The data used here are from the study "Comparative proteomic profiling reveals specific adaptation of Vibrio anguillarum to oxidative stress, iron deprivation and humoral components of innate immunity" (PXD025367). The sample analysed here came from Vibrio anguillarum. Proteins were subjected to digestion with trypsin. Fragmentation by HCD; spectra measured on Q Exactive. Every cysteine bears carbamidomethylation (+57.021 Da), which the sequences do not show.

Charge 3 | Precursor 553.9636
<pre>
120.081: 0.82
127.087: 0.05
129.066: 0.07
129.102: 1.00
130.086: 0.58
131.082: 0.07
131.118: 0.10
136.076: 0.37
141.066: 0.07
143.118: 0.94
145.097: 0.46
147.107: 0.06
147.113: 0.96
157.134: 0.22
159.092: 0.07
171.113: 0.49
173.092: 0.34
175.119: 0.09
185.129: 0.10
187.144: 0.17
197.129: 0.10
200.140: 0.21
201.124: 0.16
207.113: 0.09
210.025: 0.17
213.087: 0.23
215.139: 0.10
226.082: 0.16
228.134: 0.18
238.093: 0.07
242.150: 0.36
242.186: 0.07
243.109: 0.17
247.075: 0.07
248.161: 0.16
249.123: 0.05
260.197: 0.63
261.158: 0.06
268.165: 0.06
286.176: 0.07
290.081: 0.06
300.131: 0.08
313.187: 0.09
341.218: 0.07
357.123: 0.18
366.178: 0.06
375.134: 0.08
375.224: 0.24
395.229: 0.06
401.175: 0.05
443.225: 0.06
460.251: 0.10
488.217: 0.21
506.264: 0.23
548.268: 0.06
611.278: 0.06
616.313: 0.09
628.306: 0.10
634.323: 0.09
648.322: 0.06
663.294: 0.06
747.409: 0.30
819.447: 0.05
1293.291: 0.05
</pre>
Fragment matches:
ion	m/z
y1	147.113
y2	260.197
y3	375.224
y4	506.264
y5	634.323
y6	747.409
y8^2	460.251
b2	171.113
b3	228.134
b5	443.225
b7	628.306
y1-H2O	129.102
y1-NH3	130.086
y2-H2O	242.186
y5-H2O	616.313
b7-NH3	611.278
a2	143.118
a3	200.140
internal AG	129.066
internal TA-CO	145.097
internal AL-CO	157.134
internal TA	173.092
internal AL	185.129
internal IT-CO	187.144
internal IT-H2O	197.129
internal IT	215.139
internal LQ	242.150
internal NQ	243.109
internal MD	247.075
internal ITA-H2O	268.165
internal ITA	286.176
internal NQG	300.131
internal ALQ	313.187
internal QMD	375.134
internal GTNQ	401.175
internal LQMD	488.217
Top candidate: VAGTNQGITALQMDIK, probability 99%
Backbone bonds with an ion: 11 of 15 | Protein match: Polyribonucleotide nucleotidyltransferase (pnp, A0ABR9Z6Z0) | Observed mass: 1658.869 Da | Order not shown by the fragments: V1-A2, T4-N5, Q6-G7, T9-A10